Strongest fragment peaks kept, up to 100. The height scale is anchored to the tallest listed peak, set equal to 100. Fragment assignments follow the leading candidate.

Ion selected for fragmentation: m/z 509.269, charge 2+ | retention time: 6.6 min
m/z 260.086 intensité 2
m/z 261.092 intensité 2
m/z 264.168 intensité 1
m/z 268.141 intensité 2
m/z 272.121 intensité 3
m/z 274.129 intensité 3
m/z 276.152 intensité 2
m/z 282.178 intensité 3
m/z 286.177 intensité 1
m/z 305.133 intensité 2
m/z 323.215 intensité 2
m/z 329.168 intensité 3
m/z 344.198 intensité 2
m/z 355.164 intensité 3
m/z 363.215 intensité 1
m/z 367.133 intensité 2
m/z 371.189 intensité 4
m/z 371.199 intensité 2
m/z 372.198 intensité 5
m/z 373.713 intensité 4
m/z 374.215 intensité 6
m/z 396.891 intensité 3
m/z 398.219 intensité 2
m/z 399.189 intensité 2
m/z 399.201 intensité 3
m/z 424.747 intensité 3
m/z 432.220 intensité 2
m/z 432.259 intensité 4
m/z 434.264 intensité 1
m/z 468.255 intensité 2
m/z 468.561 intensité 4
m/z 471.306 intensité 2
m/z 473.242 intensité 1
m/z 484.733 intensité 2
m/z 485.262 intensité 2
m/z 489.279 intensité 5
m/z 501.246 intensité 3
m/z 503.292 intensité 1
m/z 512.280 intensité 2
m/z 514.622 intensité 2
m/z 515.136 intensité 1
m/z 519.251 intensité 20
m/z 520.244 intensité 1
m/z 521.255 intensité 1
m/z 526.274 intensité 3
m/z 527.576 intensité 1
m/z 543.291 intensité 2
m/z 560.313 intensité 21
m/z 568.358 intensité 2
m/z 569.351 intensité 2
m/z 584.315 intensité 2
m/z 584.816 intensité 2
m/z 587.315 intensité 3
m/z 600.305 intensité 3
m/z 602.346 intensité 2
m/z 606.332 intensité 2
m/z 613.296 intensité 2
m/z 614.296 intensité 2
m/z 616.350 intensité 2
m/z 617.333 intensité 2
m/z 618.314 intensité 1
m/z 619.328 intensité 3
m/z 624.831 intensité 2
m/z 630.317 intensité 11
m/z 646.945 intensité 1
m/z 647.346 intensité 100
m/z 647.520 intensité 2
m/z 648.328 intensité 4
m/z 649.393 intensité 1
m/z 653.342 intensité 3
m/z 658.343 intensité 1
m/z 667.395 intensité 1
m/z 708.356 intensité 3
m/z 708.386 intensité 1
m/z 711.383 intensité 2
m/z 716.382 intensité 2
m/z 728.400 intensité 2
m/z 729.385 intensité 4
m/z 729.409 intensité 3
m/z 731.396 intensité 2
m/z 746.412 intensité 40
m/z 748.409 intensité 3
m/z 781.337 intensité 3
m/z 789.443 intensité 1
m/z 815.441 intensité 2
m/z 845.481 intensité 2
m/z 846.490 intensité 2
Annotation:
- y_6, 647.346
- y_7, 746.412
- y_5, 560.313
- y_6-NH3, 630.317
- internal SGAR, 372.198
- y_3, 432.259
- b_4, 371.189
- y_7-NH3, 729.385
- y_7^2, 373.713
- b_3, 272.121
- y_8, 845.481
- y_2, 276.152
- y_7-H2O, 728.400
- y_5-NH3, 543.291
- y_4, 503.292
- internal VVS, 286.177
Ranked matches:
#1 GDVVSGAREK (confidence 0.99)
PTMs: none | Chemical formula: C41H72N14O16 | Calculated monoisotopic mass: 1016.5251 Da | Share of listed intensity explained: 55% | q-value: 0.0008 | Species: Cicer arietinum | Measured neutral mass: 1016.523 Da | Order not fixed by the main ion series: G1-D2, E9-K10

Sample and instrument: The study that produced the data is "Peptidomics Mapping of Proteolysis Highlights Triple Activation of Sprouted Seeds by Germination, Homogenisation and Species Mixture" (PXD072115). Mass spectrometer used: timsTOF Pro.